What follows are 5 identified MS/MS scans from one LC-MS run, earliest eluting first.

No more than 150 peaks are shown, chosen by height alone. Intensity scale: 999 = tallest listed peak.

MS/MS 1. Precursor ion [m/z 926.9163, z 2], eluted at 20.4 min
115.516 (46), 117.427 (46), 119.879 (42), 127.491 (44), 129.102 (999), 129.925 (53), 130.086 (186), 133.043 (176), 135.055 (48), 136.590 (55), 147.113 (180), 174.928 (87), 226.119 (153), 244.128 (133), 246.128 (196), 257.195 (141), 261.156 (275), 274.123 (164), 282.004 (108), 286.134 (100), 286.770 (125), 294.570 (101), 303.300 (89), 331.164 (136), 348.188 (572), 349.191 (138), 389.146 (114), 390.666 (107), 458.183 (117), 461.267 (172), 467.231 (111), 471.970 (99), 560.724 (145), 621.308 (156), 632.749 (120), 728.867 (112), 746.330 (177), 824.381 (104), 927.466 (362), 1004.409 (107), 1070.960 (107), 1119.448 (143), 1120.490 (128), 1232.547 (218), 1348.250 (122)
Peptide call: KKGDDSDEEDLC[+57.0215]ISNK
Posterior probability: 99%
Precursor error: +1.3 ppm
Bond coverage: 9 of 15
Annotation: y1-H2O (129.102); y1-NH3 (130.086); imm. C(cam) (133.043); y1 (147.113); y2-NH3 (244.128); b2 (257.195); y2 (261.156); y3-NH3 (331.164); y3 (348.188); y3 isotope (349.191); internal-DLC[+57.0215] (389.146); y4 (461.267); y5 (621.308); b7 (746.330); b9 (1004.409); b10 (1119.448); b11 (1232.547)

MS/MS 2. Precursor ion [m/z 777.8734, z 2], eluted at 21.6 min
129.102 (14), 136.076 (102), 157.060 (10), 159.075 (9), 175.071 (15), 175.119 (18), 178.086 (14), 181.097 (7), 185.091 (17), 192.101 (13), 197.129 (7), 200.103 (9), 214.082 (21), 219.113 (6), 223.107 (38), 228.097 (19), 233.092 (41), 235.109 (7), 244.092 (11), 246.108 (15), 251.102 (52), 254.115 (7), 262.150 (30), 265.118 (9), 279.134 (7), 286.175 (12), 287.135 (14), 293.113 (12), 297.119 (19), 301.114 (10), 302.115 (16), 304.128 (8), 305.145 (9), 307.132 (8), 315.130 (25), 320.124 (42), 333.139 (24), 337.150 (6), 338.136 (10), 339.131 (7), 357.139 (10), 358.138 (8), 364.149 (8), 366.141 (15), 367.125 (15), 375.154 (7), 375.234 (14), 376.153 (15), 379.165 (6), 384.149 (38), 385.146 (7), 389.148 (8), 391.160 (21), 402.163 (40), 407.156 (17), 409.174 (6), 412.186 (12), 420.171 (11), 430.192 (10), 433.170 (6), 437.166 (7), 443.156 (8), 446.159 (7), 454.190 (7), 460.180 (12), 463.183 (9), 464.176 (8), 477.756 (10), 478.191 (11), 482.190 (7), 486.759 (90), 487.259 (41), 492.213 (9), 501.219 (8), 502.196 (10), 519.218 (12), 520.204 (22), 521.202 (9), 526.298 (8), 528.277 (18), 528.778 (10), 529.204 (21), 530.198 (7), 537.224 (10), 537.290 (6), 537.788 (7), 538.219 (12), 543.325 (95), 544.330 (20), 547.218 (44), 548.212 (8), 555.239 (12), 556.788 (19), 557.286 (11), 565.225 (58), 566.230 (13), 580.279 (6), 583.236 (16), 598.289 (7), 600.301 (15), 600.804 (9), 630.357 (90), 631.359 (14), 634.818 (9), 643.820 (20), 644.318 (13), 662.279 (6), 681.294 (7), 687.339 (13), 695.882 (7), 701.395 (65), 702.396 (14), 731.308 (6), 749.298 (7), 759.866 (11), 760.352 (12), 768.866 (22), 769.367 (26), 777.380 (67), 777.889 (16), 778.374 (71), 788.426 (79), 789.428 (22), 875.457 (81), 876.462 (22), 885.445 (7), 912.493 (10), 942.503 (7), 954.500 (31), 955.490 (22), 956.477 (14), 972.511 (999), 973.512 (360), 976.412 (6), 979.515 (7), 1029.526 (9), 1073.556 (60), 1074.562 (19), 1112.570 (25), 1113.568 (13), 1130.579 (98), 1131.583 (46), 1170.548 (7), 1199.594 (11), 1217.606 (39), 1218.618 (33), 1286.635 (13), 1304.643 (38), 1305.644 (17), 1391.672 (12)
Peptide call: YSSSGTPSSASPALSR
Posterior probability: 99%
Precursor error: +0.1 ppm
Bond coverage: 14 of 15
Annotation: imm. Y (136.076); internal-SS-H2O (157.060); internal-GT (159.075); internal-SS (175.071); y1 (175.119); internal-PS (185.091); a2 (223.107); internal-SGT-H2O (228.097); b2-H2O (233.092); internal-SGT (246.108); b2 (251.102); y2 (262.150); b3-H2O (320.124); internal-SSGT (333.139); b3 (338.136); y3 (375.234); b4-H2O (407.156); internal-PSSAS (430.192); a5 (454.190); b5-H2O (464.176); y10-H2O^2 (477.756); b5 (482.190); y10^2 (486.759); y10^2 isotope (487.259); y5-NH3 (526.298); y11-H2O^2 (528.277); y11-H2O^2 isotope (528.778); y5 (543.325); y5 isotope (544.330); a6 (555.239); y12-H2O^2 (556.788); y12-H2O^2 isotope (557.286); b6-H2O (565.225); b6-H2O isotope (566.230); b6 (583.236); y13-H2O^2 (600.301); y13-H2O^2 isotope (600.804); y6 (630.357); y6 isotope (631.359); y14-H2O^2 (643.820); y14-H2O^2 isotope (644.318); b7-H2O (662.279); y15-H2O^2 (687.339); y7 (701.395); y7 isotope (702.396); parent-H2O^2 (768.866); parent-H2O^2 isotope (769.367); y8 (788.426); y8 isotope (789.428); y9 (875.457); y9 isotope (876.462); y10-H2O (954.500); y10-NH3 (955.490); y10 (972.511); y10 isotope (973.512); y11 (1073.556); y11 isotope (1074.562); y12-H2O (1112.570); y12-H2O isotope (1113.568); y12 (1130.579); y12 isotope (1131.583); y13-H2O (1199.594); y13 (1217.606); y13 isotope (1218.618); y14-H2O (1286.635); y14 (1304.643); y14 isotope (1305.644); y15 (1391.672)

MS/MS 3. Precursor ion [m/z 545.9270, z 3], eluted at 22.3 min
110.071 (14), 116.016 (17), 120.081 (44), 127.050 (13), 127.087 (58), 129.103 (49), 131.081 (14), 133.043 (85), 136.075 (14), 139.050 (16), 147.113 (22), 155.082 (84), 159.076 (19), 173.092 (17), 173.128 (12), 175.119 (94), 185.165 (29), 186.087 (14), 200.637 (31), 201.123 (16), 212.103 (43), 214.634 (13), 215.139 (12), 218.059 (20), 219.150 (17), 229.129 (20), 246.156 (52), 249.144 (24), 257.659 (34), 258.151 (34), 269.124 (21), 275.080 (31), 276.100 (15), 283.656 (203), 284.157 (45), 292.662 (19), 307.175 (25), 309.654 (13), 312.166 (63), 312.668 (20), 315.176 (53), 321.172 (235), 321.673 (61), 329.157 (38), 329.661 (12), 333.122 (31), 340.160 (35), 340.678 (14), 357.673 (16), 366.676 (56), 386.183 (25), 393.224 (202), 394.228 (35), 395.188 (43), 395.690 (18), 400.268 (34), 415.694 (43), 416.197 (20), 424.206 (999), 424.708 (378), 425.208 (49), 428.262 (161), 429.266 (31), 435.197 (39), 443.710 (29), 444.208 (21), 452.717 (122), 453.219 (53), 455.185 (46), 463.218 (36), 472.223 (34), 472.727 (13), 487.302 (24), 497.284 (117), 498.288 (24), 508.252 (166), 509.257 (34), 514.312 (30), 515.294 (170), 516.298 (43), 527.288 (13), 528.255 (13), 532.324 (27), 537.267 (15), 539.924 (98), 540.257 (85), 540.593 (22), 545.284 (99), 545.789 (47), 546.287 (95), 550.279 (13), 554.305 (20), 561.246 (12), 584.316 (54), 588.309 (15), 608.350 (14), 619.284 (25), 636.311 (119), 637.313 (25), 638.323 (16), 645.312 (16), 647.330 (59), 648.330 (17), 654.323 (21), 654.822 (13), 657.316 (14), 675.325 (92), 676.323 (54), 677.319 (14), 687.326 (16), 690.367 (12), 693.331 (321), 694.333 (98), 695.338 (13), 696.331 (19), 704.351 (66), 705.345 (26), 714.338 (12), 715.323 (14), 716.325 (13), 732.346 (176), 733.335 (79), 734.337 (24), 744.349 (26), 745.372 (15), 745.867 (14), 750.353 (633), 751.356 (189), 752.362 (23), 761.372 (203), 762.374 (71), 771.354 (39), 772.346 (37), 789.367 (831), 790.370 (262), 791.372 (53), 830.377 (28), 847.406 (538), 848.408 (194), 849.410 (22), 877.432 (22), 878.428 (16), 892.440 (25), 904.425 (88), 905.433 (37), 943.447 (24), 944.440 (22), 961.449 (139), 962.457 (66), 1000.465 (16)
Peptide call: RASLSC[+57.0215]GGPGGQDFAR
Posterior probability: 99%
Precursor error: +0.5 ppm
Bond coverage: 13 of 15
Annotation: imm. F (120.081); internal-GP-CO (127.087); internal-AS-CO (131.081); imm. C(cam) (133.043); internal-GP (155.082); internal-AS (159.076); internal-SL-CO (173.128); y1 (175.119); internal-GQ (186.087); internal-SL (201.123); internal-GGP (212.103); b4^2 (214.634); internal-C[+57.0215]G (218.059); y2-NH3 (229.129); y2 (246.156); b5-H2O^2 (249.144); b5^2 (258.151); internal-GGPG (269.124); internal-C[+57.0215]GG (275.080); y5-H2O^2 (309.654); b3 (315.176); b6-H2O^2 (329.157); b6-H2O^2 isotope (329.661); internal-PGGQ (340.160); b7-H2O^2 (357.673); b7^2 (366.676); b8-H2O^2 (386.183); y3 (393.224); y3 isotope (394.228); b8^2 (395.188); b8^2 isotope (395.690); a4 (400.268); y8-NH3^2 (415.694); y8-NH3^2 isotope (416.197); y8^2 (424.206); y8^2 isotope (424.708); y8^2 2nd isotope (425.208); b4 (428.262); b4 isotope (429.266); b9-NH3^2 (435.197); b9^2 (443.710); b9^2 isotope (444.208); y9^2 (452.717); y9^2 isotope (453.219); internal-PGGQD (455.185); b10-H2O^2 (463.218); b10^2 (472.223); b10^2 isotope (472.727); a5 (487.302); b5-H2O (497.284); b5-H2O isotope (498.288); y4 (508.252); y4 isotope (509.257); b5 (515.294); b5 isotope (516.298); parent-H2O^3 (539.924); parent-H2O^3 isotope (540.257); parent-H2O^3 2nd isotope (540.593); y11^2 (561.246); y5-NH3 (619.284); y5 (636.311); y5 isotope (637.313); a6 (647.330); a6 isotope (648.330); b6-H2O (657.316); b6 (675.325); b6 isotope (676.323); y6 (693.331); y6 isotope (694.333); y6 2nd isotope (695.338); a7 (704.351); b7-H2O (714.338); b7-NH3 (715.323); b7-NH3 isotope (716.325); b7 (732.346); y7 (750.353); y7 isotope (751.356); y7 2nd isotope (752.362); a8 (761.372); a8 isotope (762.374); b8-H2O (771.354); b8-NH3 (772.346); b8 (789.367); b8 isotope (790.370); b8 2nd isotope (791.372); y8-NH3 (830.377); y8 (847.406); y8 isotope (848.408); y8 2nd isotope (849.410); y9 (904.425); y9 isotope (905.433); b10 (943.447); y10 (961.449); y10 isotope (962.457); b11 (1000.465)

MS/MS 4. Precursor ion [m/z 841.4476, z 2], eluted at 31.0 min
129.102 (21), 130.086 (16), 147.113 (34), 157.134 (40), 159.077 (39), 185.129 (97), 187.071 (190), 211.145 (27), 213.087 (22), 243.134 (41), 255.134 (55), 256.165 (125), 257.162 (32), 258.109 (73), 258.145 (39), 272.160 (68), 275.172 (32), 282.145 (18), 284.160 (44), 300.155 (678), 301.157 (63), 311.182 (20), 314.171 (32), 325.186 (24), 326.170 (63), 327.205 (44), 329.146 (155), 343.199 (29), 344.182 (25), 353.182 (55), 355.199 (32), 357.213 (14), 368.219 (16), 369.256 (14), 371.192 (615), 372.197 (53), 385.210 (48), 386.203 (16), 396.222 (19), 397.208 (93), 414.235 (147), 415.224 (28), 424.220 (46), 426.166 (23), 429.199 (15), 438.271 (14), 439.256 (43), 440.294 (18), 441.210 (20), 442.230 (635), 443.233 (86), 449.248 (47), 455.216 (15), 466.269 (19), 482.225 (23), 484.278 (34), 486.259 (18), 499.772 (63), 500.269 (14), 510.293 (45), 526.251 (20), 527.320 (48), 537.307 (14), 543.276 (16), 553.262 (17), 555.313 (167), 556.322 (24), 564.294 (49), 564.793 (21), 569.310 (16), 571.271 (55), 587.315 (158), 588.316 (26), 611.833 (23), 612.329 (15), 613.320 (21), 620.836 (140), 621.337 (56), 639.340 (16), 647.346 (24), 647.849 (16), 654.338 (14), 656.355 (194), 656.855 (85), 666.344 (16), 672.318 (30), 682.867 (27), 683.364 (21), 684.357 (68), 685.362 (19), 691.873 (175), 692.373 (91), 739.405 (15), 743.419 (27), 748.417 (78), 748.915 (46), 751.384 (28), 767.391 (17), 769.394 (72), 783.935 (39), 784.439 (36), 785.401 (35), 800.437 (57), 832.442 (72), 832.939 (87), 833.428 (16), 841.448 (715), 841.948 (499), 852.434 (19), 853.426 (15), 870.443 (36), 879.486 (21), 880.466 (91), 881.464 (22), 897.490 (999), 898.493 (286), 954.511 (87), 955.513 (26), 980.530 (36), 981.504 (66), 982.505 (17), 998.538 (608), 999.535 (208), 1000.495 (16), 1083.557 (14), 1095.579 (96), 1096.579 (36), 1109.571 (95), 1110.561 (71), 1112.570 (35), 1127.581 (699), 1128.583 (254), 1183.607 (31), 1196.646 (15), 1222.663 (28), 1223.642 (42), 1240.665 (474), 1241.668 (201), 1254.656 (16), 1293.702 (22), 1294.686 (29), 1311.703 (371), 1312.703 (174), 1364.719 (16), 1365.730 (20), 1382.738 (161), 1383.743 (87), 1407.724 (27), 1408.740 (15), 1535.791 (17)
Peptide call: DALAALETPGRPSQQK
Posterior probability: 99%
Precursor error: +0.7 ppm
Bond coverage: 13 of 15
Annotation: y1-H2O (129.102); y1-NH3 (130.086); y1 (147.113); internal-AL-CO (157.134); a2 (159.077); internal-AL (185.129); b2 (187.071); internal-LE (243.134); internal-ALA (256.165); y2-H2O (257.162); y2-NH3 (258.145); a3 (272.160); y2 (275.172); b3-H2O (282.145); b3 (300.155); b3 isotope (301.157); internal-PGR (311.182); internal-ALE (314.171); internal-LET-H2O (326.170); internal-ALAA (327.205); a4 (343.199); internal-LET (344.182); b4-H2O (353.182); b4 (371.192); b4 isotope (372.197); internal-AALE (385.210); y3-NH3 (386.203); a5 (414.235); b5-H2O (424.220); internal-PSQQ (441.210); b5 (442.230); b5 isotope (443.233); y8^2 (449.248); y9^2 (499.772); y9^2 isotope (500.269); a6 (527.320); b6-H2O (537.307); b6 (555.313); y10^2 (564.294); y10^2 isotope (564.793); y5-H2O (569.310); y5 (587.315); y5 isotope (588.316); y11-H2O^2 (611.833); y11^2 (620.836); y11^2 isotope (621.337); y12-H2O^2 (647.346); y12-H2O^2 isotope (647.849); y12^2 (656.355); y12^2 isotope (656.855); b7-H2O (666.344); y13-H2O^2 (682.867); y13-H2O^2 isotope (683.364); b7 (684.357); b7 isotope (685.362); y13^2 (691.873); y13^2 isotope (692.373); y14-H2O^2 (739.405); y6 (743.419); y14^2 (748.417); y14^2 isotope (748.915); b8-H2O (767.391); y15^2 (783.935); y15^2 isotope (784.439); b8 (785.401); y7 (800.437); parent-H2O^2 (832.442); parent-NH3^2 (832.939); parent^2 (841.448); parent^2 isotope (841.948); y8-H2O (879.486); y8-NH3 (880.466); y8-NH3 isotope (881.464); y8 (897.490); y8 isotope (898.493); y9-H2O (980.530); y9-NH3 (981.504); y9-NH3 isotope (982.505); y9 (998.538); y9 isotope (999.535); b11 (1095.579); b11 isotope (1096.579); y10-H2O (1109.571); y10-NH3 (1110.561); y10 (1127.581); y10 isotope (1128.583); y11-H2O (1222.663); y11-NH3 (1223.642); y11 (1240.665); y11 isotope (1241.668); y12-H2O (1293.702); y12-NH3 (1294.686); y12 (1311.703); y12 isotope (1312.703); y13-H2O (1364.719); y13-H2O isotope (1365.730); y13 (1382.738); y13 isotope (1383.743); b14 (1407.724); b15 (1535.791)

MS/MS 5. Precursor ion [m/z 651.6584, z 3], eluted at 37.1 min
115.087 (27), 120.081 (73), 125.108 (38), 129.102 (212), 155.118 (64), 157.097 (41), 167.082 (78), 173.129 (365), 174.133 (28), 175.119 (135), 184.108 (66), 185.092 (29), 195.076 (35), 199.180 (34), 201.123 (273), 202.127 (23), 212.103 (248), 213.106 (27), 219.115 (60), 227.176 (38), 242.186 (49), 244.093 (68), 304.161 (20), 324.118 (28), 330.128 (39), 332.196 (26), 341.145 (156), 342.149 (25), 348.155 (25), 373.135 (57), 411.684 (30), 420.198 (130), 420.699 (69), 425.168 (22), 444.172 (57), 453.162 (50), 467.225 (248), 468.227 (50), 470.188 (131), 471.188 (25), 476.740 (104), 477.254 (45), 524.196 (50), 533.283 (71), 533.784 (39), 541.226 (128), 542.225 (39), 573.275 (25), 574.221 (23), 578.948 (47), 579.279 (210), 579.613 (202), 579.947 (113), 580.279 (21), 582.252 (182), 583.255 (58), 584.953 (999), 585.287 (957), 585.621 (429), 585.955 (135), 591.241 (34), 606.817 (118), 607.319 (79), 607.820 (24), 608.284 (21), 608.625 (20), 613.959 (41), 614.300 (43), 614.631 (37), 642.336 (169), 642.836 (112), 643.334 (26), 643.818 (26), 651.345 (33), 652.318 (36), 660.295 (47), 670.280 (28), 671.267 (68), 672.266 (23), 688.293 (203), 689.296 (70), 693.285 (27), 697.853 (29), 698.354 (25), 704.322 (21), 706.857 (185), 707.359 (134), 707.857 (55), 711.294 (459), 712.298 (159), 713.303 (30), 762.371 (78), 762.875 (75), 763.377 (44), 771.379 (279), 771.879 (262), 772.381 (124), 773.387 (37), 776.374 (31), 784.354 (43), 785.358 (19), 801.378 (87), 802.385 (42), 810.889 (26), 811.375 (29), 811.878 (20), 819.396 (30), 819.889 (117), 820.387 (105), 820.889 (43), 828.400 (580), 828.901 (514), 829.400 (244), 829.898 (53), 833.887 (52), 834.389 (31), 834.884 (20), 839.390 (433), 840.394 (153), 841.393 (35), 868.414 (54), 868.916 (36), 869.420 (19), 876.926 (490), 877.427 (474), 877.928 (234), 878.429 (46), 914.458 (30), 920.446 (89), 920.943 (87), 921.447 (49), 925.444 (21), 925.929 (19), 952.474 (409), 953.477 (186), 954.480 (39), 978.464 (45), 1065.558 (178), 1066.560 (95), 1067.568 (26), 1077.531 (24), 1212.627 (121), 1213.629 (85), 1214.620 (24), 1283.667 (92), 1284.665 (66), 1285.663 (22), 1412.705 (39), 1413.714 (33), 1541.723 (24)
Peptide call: LSPNEEAFILKEDYER
Posterior probability: 99%
Precursor error: +0.3 ppm
Bond coverage: 15 of 15
Annotation: imm. F (120.081); internal-SP-CO (157.097); internal-SP-H2O (167.082); a2 (173.129); a2 isotope (174.133); y1 (175.119); internal-PN-CO (184.108); internal-SP (185.092); internal-IL-CO (199.180); b2 (201.123); b2 isotope (202.127); internal-PN (212.103); internal-PN isotope (213.106); internal-AF (219.115); internal-IL (227.176); internal-LK (242.186); internal-NE (244.093); y2 (304.161); internal-EEA (330.128); internal-AFI (332.196); internal-PNE (341.145); internal-PNE isotope (342.149); internal-EAF (348.155); internal-NEE (373.135); y6-NH3^2 (411.684); y6^2 (420.198); y6^2 isotope (420.699); internal-NEEA (444.172); y3 (467.225); y3 isotope (468.227); internal-PNEE (470.188); internal-PNEE isotope (471.188); y7^2 (476.740); y8^2 (533.283); y8^2 isotope (533.784); internal-PNEEA (541.226); internal-PNEEA isotope (542.225); y4 (582.252); y4 isotope (583.255); y14^3 (584.953); y14^3 isotope (585.287); y14^3 2nd isotope (585.621); y14^3 3rd isotope (585.955); y9^2 (606.817); y9^2 isotope (607.319); y9^2 2nd isotope (607.820); y15^3 (613.959); y10^2 (642.336); y10^2 isotope (642.836); y10^2 2nd isotope (643.334); internal-PNEEAF (688.293); internal-PNEEAF isotope (689.296); y5-H2O (693.285); y11-H2O^2 (697.853); y11-H2O^2 isotope (698.354); y11^2 (706.857); y11^2 isotope (707.359); y11^2 2nd isotope (707.857); y5 (711.294); y5 isotope (712.298); y5 2nd isotope (713.303); y12-H2O^2 (762.371); y12-H2O^2 isotope (762.875); y12-H2O^2 2nd isotope (763.377); y12^2 (771.379); y12^2 isotope (771.879); y12^2 2nd isotope (772.381); y13-H2O^2 (819.396); y13-NH3^2 (819.889); y13-NH3^2 isotope (820.387); y13-NH3^2 2nd isotope (820.889); y13^2 (828.400); y13^2 isotope (828.901); y13^2 2nd isotope (829.400); y13^2 3rd isotope (829.898); y6 (839.390); y6 isotope (840.394); y6 2nd isotope (841.393); y14-NH3^2 (868.414); y14-NH3^2 isotope (868.916); y14-NH3^2 2nd isotope (869.420); y14^2 (876.926); y14^2 isotope (877.427); y14^2 2nd isotope (877.928); y14^2 3rd isotope (878.429); y15^2 (920.446); y15^2 isotope (920.943); y15^2 2nd isotope (921.447); y7 (952.474); y7 isotope (953.477); y7 2nd isotope (954.480); y8 (1065.558); y8 isotope (1066.560); y8 2nd isotope (1067.568); y9 (1212.627); y9 isotope (1213.629); y10 (1283.667); y10 isotope (1284.665); y10 2nd isotope (1285.663); y11 (1412.705); y11 isotope (1413.714)

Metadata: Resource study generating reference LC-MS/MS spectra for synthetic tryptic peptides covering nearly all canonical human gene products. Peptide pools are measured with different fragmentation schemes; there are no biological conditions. Recorded for this sample: run type: standard. Fragmented by HCD. These are synthetic peptides, not a digest.